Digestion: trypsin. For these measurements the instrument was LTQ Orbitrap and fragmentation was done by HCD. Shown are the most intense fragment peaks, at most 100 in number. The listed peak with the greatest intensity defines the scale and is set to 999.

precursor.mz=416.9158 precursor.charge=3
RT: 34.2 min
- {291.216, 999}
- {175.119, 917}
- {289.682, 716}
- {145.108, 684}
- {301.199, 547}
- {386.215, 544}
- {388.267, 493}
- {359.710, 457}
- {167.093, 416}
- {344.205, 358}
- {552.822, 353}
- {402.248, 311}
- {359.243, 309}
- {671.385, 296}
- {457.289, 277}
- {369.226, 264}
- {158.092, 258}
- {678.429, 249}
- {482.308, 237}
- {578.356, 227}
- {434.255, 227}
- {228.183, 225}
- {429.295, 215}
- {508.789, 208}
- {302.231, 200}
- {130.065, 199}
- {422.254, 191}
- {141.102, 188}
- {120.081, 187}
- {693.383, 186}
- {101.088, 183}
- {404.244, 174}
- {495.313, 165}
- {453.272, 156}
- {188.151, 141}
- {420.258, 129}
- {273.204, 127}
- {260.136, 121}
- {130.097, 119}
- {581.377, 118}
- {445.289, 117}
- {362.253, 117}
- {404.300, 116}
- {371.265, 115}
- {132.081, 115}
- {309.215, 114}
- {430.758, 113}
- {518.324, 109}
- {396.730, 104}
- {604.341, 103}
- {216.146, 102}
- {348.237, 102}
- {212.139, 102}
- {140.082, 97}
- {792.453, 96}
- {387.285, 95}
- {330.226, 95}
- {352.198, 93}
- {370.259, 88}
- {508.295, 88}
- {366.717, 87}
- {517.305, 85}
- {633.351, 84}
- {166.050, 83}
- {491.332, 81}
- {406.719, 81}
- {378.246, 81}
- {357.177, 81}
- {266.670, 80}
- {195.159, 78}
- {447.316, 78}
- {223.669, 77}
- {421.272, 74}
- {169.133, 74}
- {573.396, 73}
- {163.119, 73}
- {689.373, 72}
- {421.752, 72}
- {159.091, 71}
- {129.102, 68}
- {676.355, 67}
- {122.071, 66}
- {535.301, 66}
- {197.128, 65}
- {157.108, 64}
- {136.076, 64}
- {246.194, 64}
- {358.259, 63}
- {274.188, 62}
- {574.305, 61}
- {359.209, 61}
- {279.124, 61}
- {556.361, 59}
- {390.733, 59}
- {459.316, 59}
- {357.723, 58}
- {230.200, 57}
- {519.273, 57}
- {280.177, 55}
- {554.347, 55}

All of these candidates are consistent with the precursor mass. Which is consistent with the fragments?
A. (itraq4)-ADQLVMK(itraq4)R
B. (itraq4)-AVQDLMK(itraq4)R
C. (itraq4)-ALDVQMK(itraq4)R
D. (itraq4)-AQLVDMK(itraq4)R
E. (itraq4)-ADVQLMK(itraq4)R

Answer: D, (itraq4)-AQLVDMK(itraq4)R. Matches among the b and y ions: 7 for A, 7 for B, 7 for C, 14 for D and 7 for E.

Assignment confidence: 0.99
Assigned peaks: {"whole tag": 145.11, "y(1)-H2O": 157.11, "y(1)-NH3": 158.09, "y(1)": 175.12, "a(1)": 188.15, "b(1)": 216.15, "y(3)++": 289.68, "b(2)": 344.21, "y(5)++": 396.73, "a(3)": 429.30, "y(2)": 447.32, "y(6)++": 453.27, "b(3)": 457.29, "y(7)-H2O++": 508.30, "y(7)-NH3++": 508.79, "y(7)++": 517.31, "internal DMK(itraq4)": 519.27, "b(4)": 556.36, "y(3)": 578.36, "b(5)": 671.39, "y(4)-NH3": 676.36, "y(4)": 693.38, "y(5)": 792.45}